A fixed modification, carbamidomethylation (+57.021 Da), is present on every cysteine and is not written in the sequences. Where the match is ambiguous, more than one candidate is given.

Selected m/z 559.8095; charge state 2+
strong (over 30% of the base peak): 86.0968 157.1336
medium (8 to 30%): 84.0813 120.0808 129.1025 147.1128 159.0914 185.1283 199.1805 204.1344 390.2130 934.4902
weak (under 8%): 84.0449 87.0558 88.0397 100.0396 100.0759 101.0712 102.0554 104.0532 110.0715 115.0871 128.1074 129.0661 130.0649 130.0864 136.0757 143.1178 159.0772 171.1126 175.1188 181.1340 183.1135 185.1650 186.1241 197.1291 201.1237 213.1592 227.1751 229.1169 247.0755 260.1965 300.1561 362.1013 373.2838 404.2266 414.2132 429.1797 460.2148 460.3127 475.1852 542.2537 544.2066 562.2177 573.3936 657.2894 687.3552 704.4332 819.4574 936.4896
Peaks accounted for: 147.11 = y1 +K, 260.20 = y2 +L, 373.28 = y3 +I, 460.31 = y4 +S, 573.39 = y5 +I, 704.43 = y6 +M, 819.46 = y7 +D, 934.49 = y8 +D, 185.13 = b2 +AL, 300.16 = b3 +D, 129.10 = y1-H2O, 130.09 = y1-NH3, 157.13 = a2, 183.11 = int. IS-H2O, 199.18 = int. IL-CO, 201.12 = int. IS, 227.18 = int. IL, 229.12 = int. LD, 247.08 = int. DM, 362.10 = int. DDM, 475.19 = int. LDDM, 84.08 = imm(K-NH3), 86.10 = imm(L/I), 88.04 = imm(D), 104.05 = imm(M)
Peptide candidates:
#1 ALDDMISILK (99%)
Chemical formula: C49H87N11O16S; Matched intensity: 68%; Protein's organism: Taeniopygia guttata

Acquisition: This sample is of Taeniopygia guttata origin. Sample details: run type: fraction series; extract: RIPA buffer protein extract, SDS-PAGE in-gel tryptic digest. Peptides were generated by digestion with trypsin. Instrument: Q Exactive (fragmentation by HCD).